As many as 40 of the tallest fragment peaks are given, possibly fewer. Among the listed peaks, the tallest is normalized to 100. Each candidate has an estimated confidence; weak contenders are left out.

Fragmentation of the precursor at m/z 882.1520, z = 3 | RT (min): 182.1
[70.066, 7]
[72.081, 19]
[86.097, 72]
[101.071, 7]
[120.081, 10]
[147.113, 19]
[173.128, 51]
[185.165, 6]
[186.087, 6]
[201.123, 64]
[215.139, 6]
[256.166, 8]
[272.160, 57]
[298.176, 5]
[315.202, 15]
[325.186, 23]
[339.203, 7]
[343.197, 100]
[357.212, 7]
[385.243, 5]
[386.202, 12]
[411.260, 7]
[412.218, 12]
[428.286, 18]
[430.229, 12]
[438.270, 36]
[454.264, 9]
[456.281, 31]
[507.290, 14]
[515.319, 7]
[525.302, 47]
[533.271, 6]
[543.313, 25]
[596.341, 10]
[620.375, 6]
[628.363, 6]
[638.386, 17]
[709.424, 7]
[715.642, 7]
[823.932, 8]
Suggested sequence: TVAAISLATGIPTIASVMHSLVNSYK - high, 90%
Molecular formula: C118H198N30O36S
Explained intensity: 81%
Cleavages seen: 7 of 25
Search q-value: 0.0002
Protein match: 60S acidic ribosomal protein P0 (CNAG_03577, J9VVZ9)
Precursor neutral mass: 2643.434 Da
Stretches of unproven order: T1-V2, L7-I11, P12-Y25
Fragment annotation: 147.113 = y1; 823.932 = y15++; 201.123 = b2; 272.160 = b3; 343.197 = b4; 456.281 = b5; 543.313 = b6; 325.186 = b4-H2O; 438.270 = b5-H2O; 525.302 = b6-H2O; 638.386 = b7-H2O; 709.424 = b8-H2O; 173.128 = a2; 315.202 = a4; 428.286 = a5; 515.319 = a6; 215.139 = int(TI); 256.166 = int(AAI); 385.243 = int(AISL); 70.066 = immonium P; 72.081 = immonium V; 86.097 = immonium L/I

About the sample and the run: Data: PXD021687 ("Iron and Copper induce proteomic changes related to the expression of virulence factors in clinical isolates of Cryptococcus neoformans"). The sample originates from Cryptococcus neoformans VNI. Recorded for this sample: strain: clinical isolate 2807 (VNI); material: cytoplasmic protein extract of yeast cells; medium: minimal medium. Enzymatic digestion was performed using trypsin. Acquisition instrument: Q Exactive HF.